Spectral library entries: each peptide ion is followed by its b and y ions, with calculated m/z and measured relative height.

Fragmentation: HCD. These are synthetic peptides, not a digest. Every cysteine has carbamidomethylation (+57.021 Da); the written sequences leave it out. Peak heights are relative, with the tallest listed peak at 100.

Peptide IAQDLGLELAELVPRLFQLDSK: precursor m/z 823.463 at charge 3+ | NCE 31
147.1128 9 y1
185.1284 27 b2
234.1448 32 y2
313.1870 14 b3
349.1718 5 y3
428.2140 22 b4
541.2980 4 b5
552.3140 6 y9^2
658.3903 6 y11^2
722.9116 10 y12^2
758.4301 23 y13^2
814.9722 34 y14^2
879.4935 41 y15^2
936.0355 14 y16^2
964.5462 100 y17^2
1021.0883 32 y18^2
1078.6017 41 y19^2
1103.6207 31 y9
1142.6310 6 y20^2
1178.1495 17 y21^2
1202.6892 12 y10
1315.7732 11 y11

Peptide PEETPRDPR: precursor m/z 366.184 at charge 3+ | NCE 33
175.1190 25 y1
227.1026 4 b2
272.1717 100 y2
355.6770 1 b6^2
356.1452 1 b3
387.1987 1 y3
413.1905 3 b7^2
457.1929 1 b4
500.2463 1 y8^2

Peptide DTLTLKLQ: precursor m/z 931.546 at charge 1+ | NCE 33
147.0764 11 y1
217.0819 30 b2
260.1605 21 y2
330.1660 37 b3
388.2554 71 y3
431.2137 100 b4
501.3395 19 y4
544.2977 16 b5
602.3872 10 y5
672.3926 5 b6
715.4713 2 y6
785.4767 49 b7
816.5189 2 y7

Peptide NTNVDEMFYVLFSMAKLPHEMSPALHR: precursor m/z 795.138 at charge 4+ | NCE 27
175.1190 27 y1
216.0979 100 b2
312.1779 6 y2
330.1408 18 b3
429.2092 21 b4
568.9606 5 y15^3
587.7929 22 y10^2
593.3518 16 y5
617.9834 5 y16^3
644.3350 14 y11^2
655.6781 6 y17^3
680.3839 11 y6
688.7009 5 y18^3
708.3824 10 y12^2
743.0554 10 y19^3
743.9010 22 y13^2
792.0781 16 y20^3
809.4213 16 y14^2
811.4243 14 y7
835.7583 18 y21^3
852.9373 74 y15^2
878.7725 12 y22^3
917.1148 49 y23^3
918.4306 35 b24^3
926.4715 58 y16^2
940.4669 11 y8
950.1376 20 y24^3
983.0135 67 y17^2
988.1519 33 y25^3
1032.5477 26 y18^2
1114.0793 25 y19^2
1174.5786 30 y10
1187.6135 18 y20^2
1253.1338 8 y21^2
1287.6626 5 y11
1317.6552 5 y22^2
1375.1686 13 y23^2

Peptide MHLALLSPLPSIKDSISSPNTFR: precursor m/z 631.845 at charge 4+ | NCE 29
175.1190 5 y1
269.1067 8 b2
317.6690 29 y5^2
322.1874 2 y2
361.1850 5 y6^2
382.1907 7 b3
383.7177 4 b7^2
423.2350 11 y3
432.2440 10 b8^2
453.2278 9 b4
488.7860 2 b9^2
516.9387 5 y14^3
537.2780 7 y4
566.3119 23 b5
626.3200 9 y11^2
634.3307 31 y5
679.3960 18 b6
682.8621 5 y12^2
721.3628 13 y6
726.3781 7 y13^2
766.4280 38 b7
774.9045 100 y14^2
802.4474 2 b15^2
808.3948 24 y7
831.4465 5 y15^2
863.4808 6 b8
879.9729 9 y16^2
921.4789 3 y8
923.4889 5 y17^2
976.5648 8 b9
1008.5109 6 y9
1123.5378 9 y10
1251.6328 4 y11

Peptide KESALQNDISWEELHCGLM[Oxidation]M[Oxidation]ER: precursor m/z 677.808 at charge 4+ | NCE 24
175.1190 1 y1
258.1448 2 b2
329.1819 4 b6^2
345.1768 2 b3
386.2034 3 b7^2
416.2140 6 b4
443.7169 21 b8^2
500.2589 4 b9^2
529.2980 15 b5
533.2173 3 y8^2
541.5635 5 y12^3
543.7749 4 b10^2
570.5742 6 y13^3
589.7594 3 y9^2
594.2882 2 b15^3
608.2689 2 y14^3
654.2807 8 y10^2
657.3566 10 b6
718.8020 26 y11^2
768.3379 2 y6
771.3995 2 b7
811.8416 29 y12^2
822.3992 2 b14^2
855.3577 100 y13^2
886.4265 41 b8
911.8997 16 y14^2
928.3685 3 y7
969.4131 7 y15^2
999.5106 7 b9
1026.4346 7 y16^2
1086.5426 3 b10

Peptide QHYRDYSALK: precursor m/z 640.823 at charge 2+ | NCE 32
147.1128 100 y1
260.1969 45 y2
511.2279 14 b8^2
576.7935 15 y9^2
581.3293 14 y5
700.3162 22 b5
950.4115 13 b7
1015.5208 25 y8
1021.4486 58 b8
1134.5327 32 b9